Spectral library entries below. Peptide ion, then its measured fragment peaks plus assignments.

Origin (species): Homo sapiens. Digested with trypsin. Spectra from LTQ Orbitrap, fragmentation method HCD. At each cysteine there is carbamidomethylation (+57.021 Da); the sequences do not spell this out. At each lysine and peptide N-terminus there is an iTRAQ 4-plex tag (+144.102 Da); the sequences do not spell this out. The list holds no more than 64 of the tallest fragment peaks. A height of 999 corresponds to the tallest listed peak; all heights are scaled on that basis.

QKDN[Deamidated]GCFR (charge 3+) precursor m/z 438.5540
```
[101.088, 152]
[120.081, 193] = imm. F
[127.592, 123]
[145.108, 318] = tag ion
[145.114, 100]
[156.103, 71]
[158.092, 123] = y(1)-NH3
[167.093, 77]
[175.119, 128] = y(1)
[182.072, 125]
[190.098, 82]
[228.183, 71]
[259.188, 85]
[273.167, 85] = b(1)
[273.185, 90] = b(2)^2+
[291.217, 702]
[294.707, 88]
[301.200, 142]
[322.186, 144] = y(2)
[330.699, 510] = b(3)^2+
[339.704, 185]
[379.699, 142] = b(4)-NH3^2+
[384.236, 76]
[388.212, 993] = b(4)^2+
[388.269, 92]
[390.730, 104]
[400.248, 67]
[401.264, 101]
[402.249, 745]
[420.259, 422]
[448.243, 247]
[477.282, 185]
[479.252, 130]
[491.295, 182]
[497.263, 227]
[498.280, 96]
[499.261, 116]
[502.273, 82]
[504.289, 77]
[516.290, 120]
[517.273, 132]
[522.212, 70] = y(4)-NH3
[531.294, 136]
[535.285, 69]
[539.240, 999] = y(4)
[556.277, 82]
[576.270, 64]
[576.766, 137]
[584.273, 79]
[584.813, 115]
[585.276, 80]
[585.322, 136]
[585.818, 266]
[588.314, 176]
[602.328, 122]
[606.324, 133]
[608.261, 107]
[613.306, 81]
[614.289, 148]
[615.318, 77]
[631.317, 145]
[654.267, 246] = y(5)
[707.372, 128]
[751.375, 74]
```
How sure: confident

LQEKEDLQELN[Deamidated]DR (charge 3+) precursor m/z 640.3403
```
[101.088, 259]
[103.054, 94]
[110.071, 190]
[120.081, 165]
[129.065, 76]
[130.065, 146]
[130.086, 78]
[132.081, 95]
[136.076, 115]
[141.102, 122]
[142.086, 74]
[143.081, 77]
[145.109, 378] = tag ion
[158.056, 94]
[158.092, 203] = y(1)-NH3
[163.119, 182]
[167.093, 385]
[169.097, 94]
[175.119, 999] = y(1)
[213.087, 96]
[273.120, 191] = y(2)-NH3
[290.146, 860] = y(2)
[291.215, 755]
[301.200, 71]
[348.237, 101]
[378.248, 136]
[388.231, 75]
[388.267, 116]
[402.246, 300]
[404.300, 78]
[405.173, 111] = y(3)
[405.257, 117]
[420.256, 110]
[437.210, 82]
[446.200, 107]
[458.772, 179] = b(5)^2+
[506.309, 110]
[515.295, 119] = b(3)
[516.285, 908] = b(6)^2+
[518.254, 144] = y(4)
[530.306, 198] = internal QEK
[533.340, 114]
[543.325, 79]
[565.260, 69]
[572.828, 82] = b(7)^2+
[622.308, 87]
[634.667, 107] = precursor-NH3^3+
[634.997, 172] = precursor-NH3^3+ isotope
[636.856, 169] = b(8)^2+
[643.367, 107]
[647.303, 73] = y(5)
[679.323, 84]
[688.841, 72]
[689.342, 289]
[690.268, 78]
[701.379, 129] = b(9)^2+
[701.879, 180] = b(9)^2+ isotope
[718.414, 127]
[743.479, 191]
[757.355, 69] = y(6)-H2O
[815.434, 89] = b(11)^2+
[815.934, 201]
[887.460, 74]
[888.454, 135]
```
How sure: confident

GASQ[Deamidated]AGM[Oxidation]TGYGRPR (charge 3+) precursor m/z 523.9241
```
[101.088, 21]
[110.071, 34]
[122.071, 17]
[136.076, 44] = imm. Y
[141.065, 15]
[145.108, 27] = tag ion
[158.092, 20] = y(1)-NH3
[167.093, 102]
[174.140, 29]
[175.119, 74] = y(1)
[193.097, 16]
[202.135, 37]
[245.177, 19]
[254.160, 15] = y(2)-H2O
[272.172, 61] = y(2)
[288.202, 19]
[291.214, 72]
[342.193, 41] = b(3)-H2O
[353.193, 51] = y(6)^2+
[360.202, 23] = b(3)
[388.229, 15]
[402.250, 17]
[403.716, 40] = y(7)^2+
[405.255, 23]
[407.702, 15]
[416.238, 93]
[425.261, 19]
[460.254, 29]
[461.249, 21] = a(4)
[466.749, 21]
[468.267, 84] = y(4)-NH3
[470.253, 22]
[471.232, 26] = b(4)-H2O
[471.287, 19]
[473.746, 18]
[474.248, 22] = internal YGRP
[485.294, 39] = y(4)
[487.917, 31]
[488.256, 33]
[489.245, 101] = b(4)
[496.588, 61]
[502.262, 72]
[502.592, 999] = precursor-CH4SO^3+
[509.264, 94]
[518.252, 21] = precursor-NH3^3+
[518.918, 16]
[552.327, 18]
[560.283, 41] = b(5)
[589.343, 30]
[616.315, 16]
[617.304, 132] = b(6)
[623.853, 56]
[631.330, 34] = y(5)-NH3
[648.359, 16] = y(5)
[652.820, 42]
[672.325, 16]
[675.332, 25]
[681.331, 195]
[688.352, 61] = y(6)-NH3
[700.341, 30] = b(7)-CH4SO
[705.379, 36] = y(6)
[713.320, 34]
[750.425, 53]
[789.402, 18] = y(7)-NH3
```
How sure: fairly confident